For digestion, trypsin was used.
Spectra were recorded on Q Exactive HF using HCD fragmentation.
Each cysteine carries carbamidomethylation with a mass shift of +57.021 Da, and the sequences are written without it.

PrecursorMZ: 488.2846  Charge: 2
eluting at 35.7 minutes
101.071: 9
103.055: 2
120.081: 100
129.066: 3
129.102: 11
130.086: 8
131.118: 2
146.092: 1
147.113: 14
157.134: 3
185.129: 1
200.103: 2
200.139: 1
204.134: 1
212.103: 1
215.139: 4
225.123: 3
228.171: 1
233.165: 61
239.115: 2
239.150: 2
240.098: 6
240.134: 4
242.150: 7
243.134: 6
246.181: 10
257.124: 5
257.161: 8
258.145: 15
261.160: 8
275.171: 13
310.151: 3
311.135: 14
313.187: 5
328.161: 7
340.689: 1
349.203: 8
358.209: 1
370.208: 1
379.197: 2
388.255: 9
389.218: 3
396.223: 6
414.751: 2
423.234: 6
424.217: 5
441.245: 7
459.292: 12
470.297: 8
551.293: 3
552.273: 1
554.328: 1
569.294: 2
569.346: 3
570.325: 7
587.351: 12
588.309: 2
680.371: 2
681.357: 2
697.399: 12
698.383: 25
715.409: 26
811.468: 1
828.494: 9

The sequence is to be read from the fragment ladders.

With a charge of 2+, the precursor at m/z 488.2846 amounts to 974.555 Da as a neutral molecule.

Start at 19.018 (water plus a proton) and follow the y series from the C-terminus:
y1 147.113: +128.095 = K
y2 275.171: +128.058 = Q
y3 388.255: +113.084 = L/I
y4 459.292: +71.037 = A
y5 587.351: +128.059 = Q
y6 715.409: +128.058 = Q
y7 828.494: +113.085 = L/I
From the end of the y ladder to the whole peptide (MH+): 147.07 = F

b ladder, read from the N-terminal end, beginning with a proton (1.007):
b2 261.160: +260.153 = possibly F + L/I (order not shown)
b3 389.218: +128.058 = Q
b5 588.309: +199.091 = possibly A + Q (order not shown)
What is left from the last b ion to MH+ less water: 369.24 = a stretch of undetermined residues

The assignment is FLQQAIQK, and calculation gives its mass as 974.555 Da. These steps cannot tell L from I.

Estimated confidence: 0.99
Fragment matches: {"147.113": "y(1)", "275.171": "y(2)", "388.255": "y(3)", "459.292": "y(4)", "587.351": "y(5)", "715.409": "y(6)", "358.209": "y(6) 2+", "828.494": "y(7)", "414.751": "y(7) 2+", "261.160": "b(2)", "389.218": "b(3)", "588.309": "b(5)", "129.102": "y(1)-H2O", "130.086": "y(1)-NH3", "257.161": "y(2)-H2O", "258.145": "y(2)-NH3", "570.325": "y(5)-NH3", "698.383": "y(6)-NH3", "811.468": "y(7)-NH3", "233.165": "a(2)", "157.134": "int(AI-CO)", "185.129": "int(AI)", "200.103": "int(QA)", "242.150": "int(LQ)", "257.124": "int(QQ)", "313.187": "int(QAI)", "328.161": "int(QQA)", "370.208": "int(LQQ)", "441.245": "int(LQQA)", "101.071": "immonium Q", "120.081": "immonium F"}